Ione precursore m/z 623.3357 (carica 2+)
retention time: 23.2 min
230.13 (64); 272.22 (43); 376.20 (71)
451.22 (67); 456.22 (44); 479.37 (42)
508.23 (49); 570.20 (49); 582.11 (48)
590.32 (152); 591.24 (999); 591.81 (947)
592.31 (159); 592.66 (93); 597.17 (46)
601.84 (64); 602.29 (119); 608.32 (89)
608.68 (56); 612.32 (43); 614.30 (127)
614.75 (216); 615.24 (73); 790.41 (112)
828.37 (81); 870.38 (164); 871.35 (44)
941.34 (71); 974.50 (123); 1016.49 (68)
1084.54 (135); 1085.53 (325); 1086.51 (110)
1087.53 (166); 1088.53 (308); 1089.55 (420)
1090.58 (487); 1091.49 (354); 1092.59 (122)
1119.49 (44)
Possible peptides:
1) [TMTpro]-AWNNPSPR (confidence 0.90)
Modifications: a TMTpro tag on the N-terminus
Formula: C49[13C]7H85N15[15N]2O15
Monoisotopic mass: 1244.6587 Da
Intensity explained: 11%
Backbone bonds with an ion: 4 of 7
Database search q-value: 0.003
Taxon: Homo sapiens
Measured neutral mass: 1244.657 Da
Residues the ladder does not order: W2-N3, P5-S6, P7-R8
Peak annotations:
y2 272.22
y4 456.22
y5 570.20
y7 870.38
b1 376.20
b4 790.41
b6 974.50
parent-H2O++ 614.30
y7 M+1 871.35

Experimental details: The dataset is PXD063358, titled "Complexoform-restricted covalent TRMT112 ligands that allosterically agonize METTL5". Organism: Homo sapiens. Ramos cells treated with competitors (50 µM, 3 h) then alkyne probes (10 µM, 1 h); lysate click-conjugated to biotin-azide, streptavidin-enriched, on-bead trypsin digest, TMT labelled, fractionated; C18 nanoLC, Orbitrap MS3-based TMT quantification. Recorded for this sample: strain: Ramos; material: cells; extract: streptavidin enrichment of probe-labelled proteins (protein-directed ABPP); method: TMT multiplex, MS3, Orbitrap; multiplexed conditions: DMSO or competitors FWG-1A, FWG-1B, FWG-2A, FWG-2B (50 µM, 3 h) followed by alkyne probes FWG-3A, FWG-3B, FWG-4A, FWG-4B (10 µM, 1 h); fraction: 08. Cleaved with trypsin. Fragmentation type: CID. Fragments were measured at unit resolution, so match them within 0.5 m/z.